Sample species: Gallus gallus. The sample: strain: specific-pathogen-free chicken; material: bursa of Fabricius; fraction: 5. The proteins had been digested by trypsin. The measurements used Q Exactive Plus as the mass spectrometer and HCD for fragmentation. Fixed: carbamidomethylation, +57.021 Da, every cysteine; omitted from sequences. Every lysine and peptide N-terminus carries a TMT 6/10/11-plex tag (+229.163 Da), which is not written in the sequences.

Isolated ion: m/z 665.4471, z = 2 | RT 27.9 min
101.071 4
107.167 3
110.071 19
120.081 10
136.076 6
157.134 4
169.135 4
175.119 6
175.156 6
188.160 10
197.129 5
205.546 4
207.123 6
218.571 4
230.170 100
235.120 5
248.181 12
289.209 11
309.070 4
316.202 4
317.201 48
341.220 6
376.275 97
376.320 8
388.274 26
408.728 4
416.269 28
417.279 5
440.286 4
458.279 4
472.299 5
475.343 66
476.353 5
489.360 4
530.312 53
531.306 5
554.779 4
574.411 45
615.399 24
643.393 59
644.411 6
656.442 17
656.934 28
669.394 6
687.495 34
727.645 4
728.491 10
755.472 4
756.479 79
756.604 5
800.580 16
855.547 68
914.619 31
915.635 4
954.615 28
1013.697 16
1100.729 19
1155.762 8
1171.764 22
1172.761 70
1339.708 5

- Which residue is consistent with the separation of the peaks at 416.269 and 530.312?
  Difference 114.043, in line with asparagine (N) (residue mass 114.043).

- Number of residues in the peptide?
  8 amino acid residues.

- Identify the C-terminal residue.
  Lysine, i.e. K.

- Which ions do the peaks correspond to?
  376.28: y1 +K, 475.34: y2 +V, 574.41: y3 +V, 687.50: y4 +L, 800.58: y5 +L, 914.62: y6 +N, 1013.70: y7 +V, 317.20: b1 +S, 416.27: b2 +V, 530.31: b3 +N, 643.39: b4 +L, 756.48: b5 +L, 855.55: b6 +V, 954.62: b7 +V, 289.21: a1, 388.27: a2, 615.40: a4, 656.44: prec-18(2+), 656.93: prec-17(2+), 341.22: internal NLL, 440.29: internal VNLL, 230.17: whole tag

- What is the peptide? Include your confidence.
  SVNLLVVK
Match confidence: 0.99

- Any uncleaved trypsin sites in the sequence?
  There are none.

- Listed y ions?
  y1, y2, y3, y4, y5, y6 and y7.

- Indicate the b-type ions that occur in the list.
  b1, b2, b3, b4, b5, b6 and b7.

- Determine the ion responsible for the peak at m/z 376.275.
  Ion y1 is the peak at m/z 376.275: the last residue (K), charge 1+.